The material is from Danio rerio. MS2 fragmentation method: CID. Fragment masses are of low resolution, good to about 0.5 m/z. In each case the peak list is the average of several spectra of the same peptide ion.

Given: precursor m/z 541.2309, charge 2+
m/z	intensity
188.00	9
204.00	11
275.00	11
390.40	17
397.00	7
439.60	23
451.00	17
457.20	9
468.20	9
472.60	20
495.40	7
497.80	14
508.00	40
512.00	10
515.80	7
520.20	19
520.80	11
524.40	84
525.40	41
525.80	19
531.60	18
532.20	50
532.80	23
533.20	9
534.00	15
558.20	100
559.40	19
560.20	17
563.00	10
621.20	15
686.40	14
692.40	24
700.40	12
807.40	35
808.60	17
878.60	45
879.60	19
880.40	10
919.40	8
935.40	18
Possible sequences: {"HEEQPADAGQ": "very high, 99%"}
PTMs: none
Elemental formula: C43H64N14O19
Calculated monoisotopic mass: 1080.4472 Da
Bonds covered: 7 of 9
Annotated peaks:
  204.00 y_2
  275.00 y_3
  390.40 y_4
  524.40 b_4
  532.20 precursor-H2O++
  558.20 y_6
  621.20 b_5
  686.40 y_7
  692.40 b_6
  807.40 b_7
  808.60 b_7 isotope
  878.60 b_8
  879.60 b_8 isotope
  935.40 b_9